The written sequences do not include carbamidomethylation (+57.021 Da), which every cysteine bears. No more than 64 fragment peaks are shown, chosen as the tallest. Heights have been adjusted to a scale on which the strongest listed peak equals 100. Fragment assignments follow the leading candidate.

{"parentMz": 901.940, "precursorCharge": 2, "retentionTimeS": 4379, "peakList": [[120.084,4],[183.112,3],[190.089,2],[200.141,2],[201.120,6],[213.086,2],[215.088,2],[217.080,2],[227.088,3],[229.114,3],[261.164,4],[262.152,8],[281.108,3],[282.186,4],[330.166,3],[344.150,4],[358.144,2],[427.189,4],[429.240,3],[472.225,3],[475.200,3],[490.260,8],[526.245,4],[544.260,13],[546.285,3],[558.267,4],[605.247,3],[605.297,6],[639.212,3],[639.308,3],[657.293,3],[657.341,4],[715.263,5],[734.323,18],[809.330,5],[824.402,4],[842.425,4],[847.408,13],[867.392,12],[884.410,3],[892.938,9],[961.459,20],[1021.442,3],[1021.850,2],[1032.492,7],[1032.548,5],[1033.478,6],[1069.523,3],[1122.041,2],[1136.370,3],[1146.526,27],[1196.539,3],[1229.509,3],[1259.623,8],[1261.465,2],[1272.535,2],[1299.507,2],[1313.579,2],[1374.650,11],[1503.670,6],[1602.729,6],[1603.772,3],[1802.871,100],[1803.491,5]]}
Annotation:
- p+, 1802.871
- y10+, 1146.526
- y8+, 961.459
- y6+, 734.323
- y7+, 847.408
- b5+, 544.260
- y12+, 1374.650
- p-H2O++, 892.938
- y11+, 1259.623
- y2+, 262.152
- y4+, 490.260
- y9+, 1032.492
- y13+, 1503.670
- y5+, 605.297
- b2+, 201.120
- y14+, 1602.729
- b8+, 842.425
- b6+, 657.341
- b3-H2O+, 282.186
- b5-H2O+, 526.245
- b8-H2O+, 824.402
- TVE internal, 330.166
- b2-H2O+, 183.112
- b4+, 429.240
- y8-H2O++, 472.225
Proposed sequence: VTVEDINANIEDLDSR
Probability correct: 0.99
Other possibilities: n/a
Elemental formula: C74H123N21O31
Theoretical neutral mass: 1801.8694 Da
Intensity explained: 71%
Bond coverage: 12 of 15
Residues the ladder does not order: V1-T2, L13-D14, S15-R16

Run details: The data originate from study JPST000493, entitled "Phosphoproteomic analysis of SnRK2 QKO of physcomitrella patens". The sample: organism: Physcomitrella patens. The protease used was trypsin. Instrument for these spectra: TripleTOF 5600.